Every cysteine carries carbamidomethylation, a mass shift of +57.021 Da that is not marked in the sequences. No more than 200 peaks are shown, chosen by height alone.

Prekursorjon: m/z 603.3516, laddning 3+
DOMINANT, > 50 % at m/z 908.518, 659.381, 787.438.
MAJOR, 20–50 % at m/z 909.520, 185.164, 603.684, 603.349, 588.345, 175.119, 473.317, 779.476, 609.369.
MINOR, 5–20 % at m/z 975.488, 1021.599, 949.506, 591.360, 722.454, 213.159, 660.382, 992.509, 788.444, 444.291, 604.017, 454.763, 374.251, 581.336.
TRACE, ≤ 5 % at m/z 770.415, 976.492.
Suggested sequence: LRPELLGEIQADVAKR
P(correct): 0.99
Lower-ranked matches: none in contention
PTMs: none; Calculated monoisotopic mass: 1807.0316 Da; Precursor error: +0.8 ppm; Share of listed intensity explained: 81%; Bond coverage: 10 of 15; Measured neutral mass: 1807.033 Da; Residues whose order the peaks leave open: L1-L5, A14-K15
Marked peaks: 175.12 -> y1 | 374.25 -> y3 | 473.32 -> y4 | 588.35 -> y5 | 659.38 -> y6 | 787.44 -> y7 | 609.37 -> b5 | 722.45 -> b6 | 779.48 -> b7 | 908.52 -> b8 | 454.76 -> b8²⁺ | 1021.60 -> b9 | 770.42 -> y7-NH3 | 591.36 -> b5-H2O | 603.35 -> prec³⁺ | 603.68 -> prec³⁺ M+1 | 604.02 -> prec³⁺ M+2 | 660.38 -> y6 M+1 | 788.44 -> y7 M+1 | 909.52 -> b8 M+1

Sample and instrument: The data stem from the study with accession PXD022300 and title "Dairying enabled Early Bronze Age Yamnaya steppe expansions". The sample: organism: Homo sapiens; material: dental calculus (ancient). Proteolysis: trypsin. Spectrometer: Q Exactive HF.